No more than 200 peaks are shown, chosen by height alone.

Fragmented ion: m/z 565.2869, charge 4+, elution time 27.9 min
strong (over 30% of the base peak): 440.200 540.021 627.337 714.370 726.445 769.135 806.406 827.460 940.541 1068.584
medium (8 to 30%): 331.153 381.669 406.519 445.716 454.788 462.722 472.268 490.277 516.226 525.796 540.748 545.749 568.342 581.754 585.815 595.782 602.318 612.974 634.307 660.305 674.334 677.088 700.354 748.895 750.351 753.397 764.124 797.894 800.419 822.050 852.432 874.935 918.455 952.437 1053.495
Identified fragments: b12 3+ 440.200 | b9 2+ 445.716 | y3-H2O 472.268 | y3 490.277 | y8-H2O 2+ 525.796 | b11 2+ 595.782 | y4 627.337 | y5 714.370 | y12 2+ 748.895 | y13-NH3 2+ 797.894 | y13 2+ 806.406 | y6 827.460 | y14 2+ 874.935 | y15 2+ 918.455 | y7 940.541 | b10 1053.495 | y8 1068.584
Call: THAISHDAGYHQLISHW(+15.99)LR - medium
Observed mass: 2257.118 Da

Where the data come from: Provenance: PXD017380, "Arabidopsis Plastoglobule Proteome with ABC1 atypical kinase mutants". Sample organism: Arabidopsis thaliana. Sample conditions: strain: Col-0; time: 2.5 weeks growth; medium: soil, 16 hour photoperiod. Protease used: trypsin. Instrument | Q Exactive.